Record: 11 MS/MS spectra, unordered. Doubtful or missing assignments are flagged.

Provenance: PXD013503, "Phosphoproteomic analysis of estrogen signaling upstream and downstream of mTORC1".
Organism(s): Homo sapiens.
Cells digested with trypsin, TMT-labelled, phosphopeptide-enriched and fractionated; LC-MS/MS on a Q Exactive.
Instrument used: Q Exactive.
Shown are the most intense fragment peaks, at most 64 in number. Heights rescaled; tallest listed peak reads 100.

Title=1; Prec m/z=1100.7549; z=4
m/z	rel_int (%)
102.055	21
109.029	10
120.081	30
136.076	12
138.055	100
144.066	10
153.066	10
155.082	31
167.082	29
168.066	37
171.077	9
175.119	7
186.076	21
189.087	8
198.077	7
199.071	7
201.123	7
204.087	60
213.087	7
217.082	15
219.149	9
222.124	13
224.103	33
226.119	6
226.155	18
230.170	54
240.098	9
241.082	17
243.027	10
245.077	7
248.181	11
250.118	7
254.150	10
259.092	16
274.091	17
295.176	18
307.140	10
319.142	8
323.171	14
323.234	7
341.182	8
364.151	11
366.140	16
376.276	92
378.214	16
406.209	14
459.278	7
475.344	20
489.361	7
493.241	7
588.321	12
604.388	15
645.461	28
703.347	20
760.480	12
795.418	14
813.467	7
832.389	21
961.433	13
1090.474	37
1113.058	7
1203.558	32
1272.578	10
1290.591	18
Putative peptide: unidentified

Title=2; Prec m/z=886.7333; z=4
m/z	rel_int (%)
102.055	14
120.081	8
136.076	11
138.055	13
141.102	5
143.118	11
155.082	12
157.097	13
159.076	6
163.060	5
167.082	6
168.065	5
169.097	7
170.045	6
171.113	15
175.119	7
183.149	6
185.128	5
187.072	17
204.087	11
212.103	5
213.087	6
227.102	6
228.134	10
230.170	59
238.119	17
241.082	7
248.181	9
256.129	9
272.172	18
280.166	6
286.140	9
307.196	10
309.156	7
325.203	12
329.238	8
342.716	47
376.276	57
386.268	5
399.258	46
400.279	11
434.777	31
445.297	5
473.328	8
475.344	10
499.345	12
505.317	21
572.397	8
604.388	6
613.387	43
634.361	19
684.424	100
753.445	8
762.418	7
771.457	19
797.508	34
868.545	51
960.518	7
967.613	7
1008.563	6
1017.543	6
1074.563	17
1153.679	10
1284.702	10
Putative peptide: unknown

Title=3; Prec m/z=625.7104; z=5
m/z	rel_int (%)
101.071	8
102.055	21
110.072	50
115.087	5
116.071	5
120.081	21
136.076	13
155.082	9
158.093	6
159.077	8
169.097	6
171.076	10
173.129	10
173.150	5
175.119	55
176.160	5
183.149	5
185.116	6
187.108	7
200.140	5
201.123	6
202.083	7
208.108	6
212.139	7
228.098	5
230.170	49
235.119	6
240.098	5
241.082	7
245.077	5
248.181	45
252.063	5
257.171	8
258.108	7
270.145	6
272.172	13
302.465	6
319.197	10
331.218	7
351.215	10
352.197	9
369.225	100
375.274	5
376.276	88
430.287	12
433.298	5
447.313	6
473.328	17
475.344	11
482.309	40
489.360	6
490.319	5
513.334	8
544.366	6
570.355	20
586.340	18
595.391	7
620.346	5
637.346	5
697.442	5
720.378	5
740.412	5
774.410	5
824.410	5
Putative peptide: no peptide assigned

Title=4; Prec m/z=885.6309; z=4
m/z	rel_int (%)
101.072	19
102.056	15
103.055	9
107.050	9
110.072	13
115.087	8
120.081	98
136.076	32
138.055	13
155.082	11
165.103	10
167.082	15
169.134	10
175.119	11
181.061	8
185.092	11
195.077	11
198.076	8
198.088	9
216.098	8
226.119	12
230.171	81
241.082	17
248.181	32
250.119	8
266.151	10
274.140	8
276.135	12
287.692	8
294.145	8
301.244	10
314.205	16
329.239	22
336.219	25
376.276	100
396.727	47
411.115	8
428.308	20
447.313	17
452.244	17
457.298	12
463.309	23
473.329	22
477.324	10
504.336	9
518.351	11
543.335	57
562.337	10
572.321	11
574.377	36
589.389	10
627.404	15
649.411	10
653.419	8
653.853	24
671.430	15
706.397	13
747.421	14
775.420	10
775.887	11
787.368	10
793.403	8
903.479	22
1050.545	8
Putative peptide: [+229.1629]-VVDYS[+79.9663]QFQES[+79.9663]DDADEDYGRDSGPPTK[+229.1629] via the M+1 peak
Confidence in the match: near certain
Annotated peaks:
- 376.276: y1 +K[+229.1629]
- 477.324: y2 +T
- 574.377: y3 +P
- 287.692: y3++
- 671.430: y4 +P
- 336.219: y4++
- 572.321: y9++
- 653.853: y10++ +Y
- 775.887: y12++ +ED
- 329.239: b1 +[+229.1629]-V
- 428.308: b2 +V
- 543.335: b3 +D
- 706.397: b4 +Y
- 653.419: y4-H2O
- 775.420: b5-H3PO4
- 903.479: b6-H3PO4
- 1050.545: b7-H3PO4
- 301.244: a1
- 155.082: int GP
- 276.135: int QF
- 101.072: imm. Q
- 102.056: imm. E
- 120.081: imm. F
- 136.076: imm. Y
- 230.171: whole tag

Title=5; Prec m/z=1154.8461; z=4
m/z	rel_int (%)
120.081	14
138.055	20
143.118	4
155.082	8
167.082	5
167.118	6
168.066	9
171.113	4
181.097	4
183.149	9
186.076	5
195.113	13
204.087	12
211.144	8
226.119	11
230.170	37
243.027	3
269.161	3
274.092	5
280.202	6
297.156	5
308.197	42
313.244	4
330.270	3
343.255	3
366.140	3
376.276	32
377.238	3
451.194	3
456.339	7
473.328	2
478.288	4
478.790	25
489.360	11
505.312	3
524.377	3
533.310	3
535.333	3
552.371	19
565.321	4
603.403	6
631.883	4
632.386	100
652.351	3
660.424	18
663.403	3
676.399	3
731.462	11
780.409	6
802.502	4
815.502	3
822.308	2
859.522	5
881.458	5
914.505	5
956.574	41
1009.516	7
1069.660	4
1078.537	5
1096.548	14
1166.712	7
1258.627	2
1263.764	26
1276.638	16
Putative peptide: not identified

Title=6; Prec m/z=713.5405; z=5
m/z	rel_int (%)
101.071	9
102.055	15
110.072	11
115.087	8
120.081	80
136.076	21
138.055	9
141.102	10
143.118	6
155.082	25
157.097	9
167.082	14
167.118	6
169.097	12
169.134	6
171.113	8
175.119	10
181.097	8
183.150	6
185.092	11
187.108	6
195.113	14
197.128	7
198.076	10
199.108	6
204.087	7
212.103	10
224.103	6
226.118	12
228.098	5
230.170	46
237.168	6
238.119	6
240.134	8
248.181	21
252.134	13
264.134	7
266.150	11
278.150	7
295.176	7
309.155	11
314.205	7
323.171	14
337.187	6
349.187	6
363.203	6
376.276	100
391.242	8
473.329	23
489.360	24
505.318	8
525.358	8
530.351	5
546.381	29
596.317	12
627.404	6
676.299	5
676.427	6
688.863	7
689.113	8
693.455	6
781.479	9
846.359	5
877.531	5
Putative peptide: not identified

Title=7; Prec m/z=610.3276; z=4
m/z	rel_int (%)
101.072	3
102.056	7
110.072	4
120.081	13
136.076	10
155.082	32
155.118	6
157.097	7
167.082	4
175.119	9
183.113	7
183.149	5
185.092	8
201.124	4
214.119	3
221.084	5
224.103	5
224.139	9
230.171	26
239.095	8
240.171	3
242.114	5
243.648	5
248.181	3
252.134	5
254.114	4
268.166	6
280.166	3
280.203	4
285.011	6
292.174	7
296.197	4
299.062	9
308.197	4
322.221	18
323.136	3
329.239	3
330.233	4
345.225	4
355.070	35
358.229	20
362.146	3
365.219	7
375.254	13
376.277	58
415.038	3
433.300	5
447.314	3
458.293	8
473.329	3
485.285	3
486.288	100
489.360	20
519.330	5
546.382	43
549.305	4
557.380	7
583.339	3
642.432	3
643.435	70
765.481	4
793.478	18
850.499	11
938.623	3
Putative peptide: no reliable match

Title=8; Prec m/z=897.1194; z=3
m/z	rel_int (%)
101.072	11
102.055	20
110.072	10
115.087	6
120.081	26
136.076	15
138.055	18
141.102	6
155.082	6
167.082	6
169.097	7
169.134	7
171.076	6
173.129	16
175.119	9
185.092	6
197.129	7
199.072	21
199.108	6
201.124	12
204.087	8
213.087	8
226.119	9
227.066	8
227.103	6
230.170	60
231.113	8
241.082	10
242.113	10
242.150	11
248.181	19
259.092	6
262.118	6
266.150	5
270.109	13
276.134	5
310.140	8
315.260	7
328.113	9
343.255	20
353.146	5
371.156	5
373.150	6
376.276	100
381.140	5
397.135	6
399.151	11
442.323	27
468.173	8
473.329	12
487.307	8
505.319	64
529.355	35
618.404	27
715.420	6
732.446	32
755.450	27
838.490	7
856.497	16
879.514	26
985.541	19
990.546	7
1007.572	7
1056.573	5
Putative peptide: no peptide assigned

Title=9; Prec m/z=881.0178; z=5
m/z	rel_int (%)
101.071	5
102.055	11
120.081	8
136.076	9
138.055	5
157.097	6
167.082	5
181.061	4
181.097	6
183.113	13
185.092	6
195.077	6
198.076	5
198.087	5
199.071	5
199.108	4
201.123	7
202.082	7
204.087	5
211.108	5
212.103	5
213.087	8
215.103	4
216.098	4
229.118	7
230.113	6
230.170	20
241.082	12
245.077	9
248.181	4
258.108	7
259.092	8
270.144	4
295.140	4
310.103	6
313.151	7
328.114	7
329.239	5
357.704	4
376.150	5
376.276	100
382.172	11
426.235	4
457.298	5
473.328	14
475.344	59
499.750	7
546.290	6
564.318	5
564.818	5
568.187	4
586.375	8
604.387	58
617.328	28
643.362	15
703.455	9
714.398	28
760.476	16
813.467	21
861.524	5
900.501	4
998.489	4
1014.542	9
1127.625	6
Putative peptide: not identified

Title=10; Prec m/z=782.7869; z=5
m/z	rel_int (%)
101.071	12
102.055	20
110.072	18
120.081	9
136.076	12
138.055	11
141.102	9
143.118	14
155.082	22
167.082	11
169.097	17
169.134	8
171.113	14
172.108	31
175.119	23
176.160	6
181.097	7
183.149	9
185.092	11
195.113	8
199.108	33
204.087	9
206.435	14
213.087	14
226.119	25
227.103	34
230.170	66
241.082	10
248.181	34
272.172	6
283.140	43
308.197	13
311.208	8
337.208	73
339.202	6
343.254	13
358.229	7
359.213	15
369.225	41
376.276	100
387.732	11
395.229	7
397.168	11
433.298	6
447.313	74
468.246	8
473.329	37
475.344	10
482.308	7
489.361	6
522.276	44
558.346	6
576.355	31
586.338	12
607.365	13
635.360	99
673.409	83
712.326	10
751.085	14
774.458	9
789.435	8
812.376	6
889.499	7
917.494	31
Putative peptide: not identified

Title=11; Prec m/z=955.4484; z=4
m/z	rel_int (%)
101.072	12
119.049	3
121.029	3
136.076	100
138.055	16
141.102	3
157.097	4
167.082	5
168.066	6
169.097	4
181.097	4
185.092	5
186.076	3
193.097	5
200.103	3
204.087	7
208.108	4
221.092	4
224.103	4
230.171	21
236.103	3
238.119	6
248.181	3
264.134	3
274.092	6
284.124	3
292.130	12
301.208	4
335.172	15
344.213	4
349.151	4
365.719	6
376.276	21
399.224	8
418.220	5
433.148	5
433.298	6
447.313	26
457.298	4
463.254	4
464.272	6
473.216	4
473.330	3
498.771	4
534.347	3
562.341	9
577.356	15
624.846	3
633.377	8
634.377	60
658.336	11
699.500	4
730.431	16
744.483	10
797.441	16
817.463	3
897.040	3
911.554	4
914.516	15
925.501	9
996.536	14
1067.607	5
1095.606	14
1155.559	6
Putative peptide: no peptide assigned